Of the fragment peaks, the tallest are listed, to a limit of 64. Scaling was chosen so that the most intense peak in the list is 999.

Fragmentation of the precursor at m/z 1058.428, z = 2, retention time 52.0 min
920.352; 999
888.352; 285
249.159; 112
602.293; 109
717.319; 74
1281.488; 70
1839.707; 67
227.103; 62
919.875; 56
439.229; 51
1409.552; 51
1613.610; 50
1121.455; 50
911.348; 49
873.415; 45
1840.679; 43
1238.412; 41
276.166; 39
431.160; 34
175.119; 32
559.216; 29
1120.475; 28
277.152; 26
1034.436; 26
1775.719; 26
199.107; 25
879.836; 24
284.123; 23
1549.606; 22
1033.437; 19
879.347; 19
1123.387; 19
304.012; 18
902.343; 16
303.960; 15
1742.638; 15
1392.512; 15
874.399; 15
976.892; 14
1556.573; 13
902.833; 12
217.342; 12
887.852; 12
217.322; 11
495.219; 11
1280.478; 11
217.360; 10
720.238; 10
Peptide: unknown
Measured neutral mass: 2114.841 Da

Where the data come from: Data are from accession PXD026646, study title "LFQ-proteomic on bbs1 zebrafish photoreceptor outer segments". Sampled organism(s): Danio rerio. Sample conditions: material: photoreceptor outer segments (retina); genotype: bbs1 knockout; time: adult, 5 months; extract: sucrose gradient enriched outer segments. Proteolysis was carried out with trypsin. The peptide ions were fragmented by HCD; the mass spectrometer was Q Exactive HF.